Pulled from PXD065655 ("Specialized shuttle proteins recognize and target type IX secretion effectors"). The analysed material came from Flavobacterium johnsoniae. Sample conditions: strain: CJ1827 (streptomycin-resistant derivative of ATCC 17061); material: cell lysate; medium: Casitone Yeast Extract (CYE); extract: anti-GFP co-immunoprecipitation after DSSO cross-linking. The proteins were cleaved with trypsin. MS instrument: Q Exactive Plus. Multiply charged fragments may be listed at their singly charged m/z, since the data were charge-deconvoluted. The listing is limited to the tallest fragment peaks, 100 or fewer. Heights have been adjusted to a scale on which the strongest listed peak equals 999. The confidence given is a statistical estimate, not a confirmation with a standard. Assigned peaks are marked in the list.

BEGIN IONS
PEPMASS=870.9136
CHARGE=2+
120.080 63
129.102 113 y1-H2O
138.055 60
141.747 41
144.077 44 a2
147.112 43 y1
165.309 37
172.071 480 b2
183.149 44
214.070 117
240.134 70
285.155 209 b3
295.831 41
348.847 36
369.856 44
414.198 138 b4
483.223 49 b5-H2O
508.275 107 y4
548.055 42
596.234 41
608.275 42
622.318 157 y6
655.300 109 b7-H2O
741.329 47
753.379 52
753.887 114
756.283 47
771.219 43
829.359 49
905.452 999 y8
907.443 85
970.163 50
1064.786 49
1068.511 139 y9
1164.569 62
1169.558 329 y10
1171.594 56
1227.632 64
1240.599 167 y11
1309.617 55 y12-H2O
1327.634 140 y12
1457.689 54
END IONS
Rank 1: [Carbamidomethyl]-GGLESATYPWGGPYTK
Certainty: 70%
Runners-up: none in contention